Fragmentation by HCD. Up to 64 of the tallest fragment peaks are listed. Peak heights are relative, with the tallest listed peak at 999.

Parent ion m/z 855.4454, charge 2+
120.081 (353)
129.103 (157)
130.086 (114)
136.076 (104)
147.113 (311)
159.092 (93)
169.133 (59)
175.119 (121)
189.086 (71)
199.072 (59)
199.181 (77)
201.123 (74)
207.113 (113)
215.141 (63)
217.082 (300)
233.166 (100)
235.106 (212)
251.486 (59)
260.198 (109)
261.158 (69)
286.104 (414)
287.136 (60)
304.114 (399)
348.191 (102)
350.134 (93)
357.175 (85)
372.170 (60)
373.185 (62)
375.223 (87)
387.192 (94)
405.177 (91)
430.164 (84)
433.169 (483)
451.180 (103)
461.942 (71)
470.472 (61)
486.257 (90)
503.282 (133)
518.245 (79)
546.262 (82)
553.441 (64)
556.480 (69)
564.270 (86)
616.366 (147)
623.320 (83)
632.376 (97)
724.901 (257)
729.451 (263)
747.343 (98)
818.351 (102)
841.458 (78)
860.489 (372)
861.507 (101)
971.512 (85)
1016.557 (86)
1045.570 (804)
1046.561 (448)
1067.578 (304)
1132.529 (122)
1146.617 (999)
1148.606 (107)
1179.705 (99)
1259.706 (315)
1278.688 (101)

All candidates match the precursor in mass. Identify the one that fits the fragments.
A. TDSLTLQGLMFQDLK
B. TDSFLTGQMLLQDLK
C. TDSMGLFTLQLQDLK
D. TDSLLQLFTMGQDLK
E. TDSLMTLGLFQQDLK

B: TDSFLTGQMLLQDLK. Count the b and y ions that match: 7 for A, 14 for B, 7 for C, 6 for D and 6 for E.

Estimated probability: 0.99
Fragment annotation:
120.08 → Imm-F
129.10 → y(1)-H2O
130.09 → y(1)-NH3
147.11 → y(1)
189.09 → a(2)
199.07 → b(2)-H2O
207.11 → int. SF-CO
215.14 → int. LT
217.08 → b(2)
233.17 → int. FL-CO
235.11 → int. SF
260.20 → y(2)
261.16 → int. FL
286.10 → b(3)-H2O
287.14 → int. TGQ
304.11 → b(3)
348.19 → int. SFL
350.13 → int. DSF
357.18 → int. LQD
375.22 → y(3)
433.17 → b(4)-H2O
451.18 → b(4)
486.26 → y(4)-NH3
503.28 → y(4)
564.27 → b(5)
616.37 → y(5)
729.45 → y(6)
860.49 → y(7)
1045.57 → y(9)
1146.62 → y(10)
1259.71 → y(11)